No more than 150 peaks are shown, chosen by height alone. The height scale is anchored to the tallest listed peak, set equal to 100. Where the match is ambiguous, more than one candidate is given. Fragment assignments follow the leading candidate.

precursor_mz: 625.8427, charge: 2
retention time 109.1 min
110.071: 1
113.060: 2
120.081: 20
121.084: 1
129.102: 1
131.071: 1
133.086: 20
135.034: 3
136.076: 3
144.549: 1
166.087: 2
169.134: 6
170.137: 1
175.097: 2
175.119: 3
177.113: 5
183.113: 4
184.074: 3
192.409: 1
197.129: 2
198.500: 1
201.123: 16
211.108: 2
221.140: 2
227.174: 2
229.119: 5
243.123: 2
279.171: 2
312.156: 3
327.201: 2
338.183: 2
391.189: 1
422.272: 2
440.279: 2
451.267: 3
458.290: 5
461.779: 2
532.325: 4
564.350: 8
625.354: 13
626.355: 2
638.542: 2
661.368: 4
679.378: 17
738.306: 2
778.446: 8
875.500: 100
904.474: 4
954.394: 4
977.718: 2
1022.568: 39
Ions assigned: 175.119 y1+ +R, 338.183 y2+ +Y, 451.267 y3+ +I, 564.350 y4+ +L, 679.378 y5+ +D, 778.446 y6+ +V, 875.500 y7+ +P, 1022.568 y8+ +F, 229.119 b2+ +EV, 661.368 y5-H2O+, 211.108 b2-H2O+, 201.123 a2+, 169.134 internal PV-CO, 197.129 internal PV, 227.174 internal LI, 312.156 internal PVD, 120.081 imm F, 136.076 imm Y, 121.084 imm F isotope, 170.137 internal PV-CO isotope
Peptide: EVFPVDLIYR
Confidence in the match: confident
Lower-ranked matches: nothing close
Calculated monoisotopic mass: 1249.6707 Da; Mass error: +0.1 ppm; Intensity explained: 70%; Bonds covered: 8 of 9; Protein: CCR4-NOT transcription complex subunit 1 (CNOT1, A5YKK6); Protein positions: 388-397; Residues whose order the peaks leave open: E1-V2

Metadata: Species: Homo sapiens. Sample details: material: primary tumor tissue (colon); clinical group: colorectal adenocarcinoma; extract: HLA class I peptides (W6/32 immunoprecipitation). The workflow contained no protease digestion step. Acquisition was done on Orbitrap Ascend.